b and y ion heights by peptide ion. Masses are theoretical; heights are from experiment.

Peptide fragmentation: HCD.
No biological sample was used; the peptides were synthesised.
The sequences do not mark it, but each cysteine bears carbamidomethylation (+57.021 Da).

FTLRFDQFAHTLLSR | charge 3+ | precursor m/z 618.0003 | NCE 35
175.119/25 (y1)
249.123/12 (b2)
262.151/11 (y2)
363.716/60 (y6++)
375.235/22 (y3)
454.735/16 (b7++)
472.769/5 (y8++)
488.319/48 (y4)
518.309/5 (b4)
536.799/4 (y9++)
563.788/2 (b9++)
589.367/100 (y5)
594.312/1 (y10++)
632.317/12 (b10++)
665.377/1 (b5)
667.846/2 (y11++)
682.841/8 (b11++)
726.426/43 (y6)
739.383/2 (b12++)
745.897/1 (y12++)
780.404/29 (b6)
797.463/19 (y7)
802.439/5 (y13++)
852.963/7 (y14++)
908.462/33 (b7)
944.531/4 (y8)
1055.531/13 (b8)
1072.590/1 (y9)
1126.568/36 (b9)

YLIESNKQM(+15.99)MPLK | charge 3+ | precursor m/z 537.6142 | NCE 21
147.113/1 (y1)
277.155/22 (b2)
357.250/1 (y3)
390.239/2 (b3)
546.781/6 (y9++)
611.302/18 (y10++)
635.326/1 (y5)
667.844/100 (y11++)
724.386/14 (y12++)
763.384/1 (y6)

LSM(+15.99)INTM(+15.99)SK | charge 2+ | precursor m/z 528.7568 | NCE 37
147.113/21 (y1)
201.123/45 (b2)
234.145/39 (y2)
348.159/24 (b3)
381.180/35 (y3)
428.699/6 (y7++)
472.215/6 (y8++)
482.228/55 (y4)
596.271/95 (y5)
709.355/100 (y6)
856.390/20 (y7)
943.422/31 (y8)

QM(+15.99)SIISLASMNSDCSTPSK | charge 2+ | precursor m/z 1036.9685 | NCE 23
331.198/96 (y3)
476.217/34 (b4)
589.301/38 (b5)
676.333/12 (b6)
789.417/16 (b7)
860.455/14 (b8)
995.410/70 (y9)
1126.450/21 (y10)
1213.482/100 (y11)
1284.520/90 (y12)
1397.604/13 (y13)
1484.636/70 (y14)
1597.720/34 (y15)